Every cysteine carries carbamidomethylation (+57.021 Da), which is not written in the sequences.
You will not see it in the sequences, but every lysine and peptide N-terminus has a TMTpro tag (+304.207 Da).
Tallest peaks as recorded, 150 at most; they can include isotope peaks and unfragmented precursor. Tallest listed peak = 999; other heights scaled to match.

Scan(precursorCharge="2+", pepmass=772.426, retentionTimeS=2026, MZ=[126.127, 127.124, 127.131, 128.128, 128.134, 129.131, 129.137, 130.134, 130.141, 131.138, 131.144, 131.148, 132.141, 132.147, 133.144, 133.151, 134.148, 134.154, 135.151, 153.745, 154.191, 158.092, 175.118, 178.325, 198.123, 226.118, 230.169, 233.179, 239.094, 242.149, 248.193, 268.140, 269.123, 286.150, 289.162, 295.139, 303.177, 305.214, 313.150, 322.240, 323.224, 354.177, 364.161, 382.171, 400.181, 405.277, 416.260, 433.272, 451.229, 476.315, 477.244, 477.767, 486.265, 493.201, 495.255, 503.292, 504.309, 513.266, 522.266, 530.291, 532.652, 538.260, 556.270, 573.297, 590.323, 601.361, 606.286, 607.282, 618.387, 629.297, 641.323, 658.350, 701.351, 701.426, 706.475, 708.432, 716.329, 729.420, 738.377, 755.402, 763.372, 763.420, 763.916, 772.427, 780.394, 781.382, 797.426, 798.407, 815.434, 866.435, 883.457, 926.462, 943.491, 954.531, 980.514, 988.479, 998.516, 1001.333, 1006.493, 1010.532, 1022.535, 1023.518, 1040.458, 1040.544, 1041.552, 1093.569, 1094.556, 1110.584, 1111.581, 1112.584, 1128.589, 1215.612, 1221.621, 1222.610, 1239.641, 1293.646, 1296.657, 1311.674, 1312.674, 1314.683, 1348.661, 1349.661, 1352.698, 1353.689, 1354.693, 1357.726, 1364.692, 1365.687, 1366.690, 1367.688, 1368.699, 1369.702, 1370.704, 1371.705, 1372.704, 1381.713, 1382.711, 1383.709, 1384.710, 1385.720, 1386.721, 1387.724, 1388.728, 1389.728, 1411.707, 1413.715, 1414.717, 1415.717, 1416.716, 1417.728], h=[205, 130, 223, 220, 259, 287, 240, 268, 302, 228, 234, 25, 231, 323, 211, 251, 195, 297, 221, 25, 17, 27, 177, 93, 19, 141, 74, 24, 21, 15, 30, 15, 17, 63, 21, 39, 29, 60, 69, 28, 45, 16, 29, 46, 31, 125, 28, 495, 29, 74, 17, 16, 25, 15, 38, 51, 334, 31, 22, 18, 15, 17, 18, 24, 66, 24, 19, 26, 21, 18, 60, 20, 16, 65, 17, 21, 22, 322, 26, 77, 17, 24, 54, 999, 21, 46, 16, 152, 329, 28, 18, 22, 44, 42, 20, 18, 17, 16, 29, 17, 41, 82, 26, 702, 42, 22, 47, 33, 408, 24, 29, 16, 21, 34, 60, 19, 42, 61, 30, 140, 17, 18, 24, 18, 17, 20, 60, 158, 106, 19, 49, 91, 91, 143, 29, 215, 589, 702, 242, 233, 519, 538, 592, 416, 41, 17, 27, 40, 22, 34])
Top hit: QAPQPQSSLQR (very strong, 99%)
Modified residues: only the fixed ones; Molecular formula: C59[13C]7H111N19[15N]2O21; Explained intensity: 60%; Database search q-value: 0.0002; Protein match: Transcriptional repressor p66-beta (GATAD2B, Q8WXI9)
Fragment matches: 175.118: y1 +R, 303.177: y2 +Q, 416.260: y3 +L, 503.292: y4 +S, 590.323: y5 +S, 815.434: y7 +PQ, 943.491: y8 +Q, 1040.544: y9 +P, 1111.581: y10 +A, 433.272: b1 +Q, 504.309: b2 +A, 601.361: b3 +P, 729.420: b4 +Q, 954.531: b6 +PQ, 1128.589: b8 +SS, 158.092: y1-NH3, 286.150: y2-NH3, 486.265: y4-NH3, 573.297: y5-NH3, 701.351: y6-NH3, 797.426: y7-H2O, 798.407: y7-NH3, 926.462: y8-NH3, 1022.535: y9-H2O, 1023.518: y9-NH3, 1093.569: y10-H2O, 1094.556: y10-NH3, 1110.584: b8-H2O, 1352.698: b10-NH3, 405.277: a1, 476.315: a2, 701.426: a4, 763.420: prec-H2O++, 763.916: prec-NH3++, 772.427: prec++, 198.123: internal PQ-CO, 226.118: internal PQ, 242.149: internal LQ, 295.139: internal PQS-H2O, 313.150: internal PQS, 354.177: internal QPQ, 400.181: internal PQSS, 451.229: internal PQPQ, 513.266: internal PQSSL, 538.260: internal PQPQS, 641.323: internal PQSSLQ, 305.214: whole tag, 126.127: reporter, 127.124: reporter, 127.131: reporter, 128.128: reporter, 128.134: reporter, 129.131: reporter, 129.137: reporter, 130.134: reporter, 130.141: reporter, 131.138: reporter, 131.144: reporter, 131.148: reporter, 132.141: reporter, 132.147: reporter, 133.144: reporter, 133.151: reporter, 134.148: reporter, 134.154: reporter, 135.151: reporter, 1041.552: y9 M+1, 1112.584: y10 M+1

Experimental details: Organism(s): Homo sapiens. Protease used: trypsin. Instrument used: Orbitrap Fusion Lumos. Fragmentation used: HCD.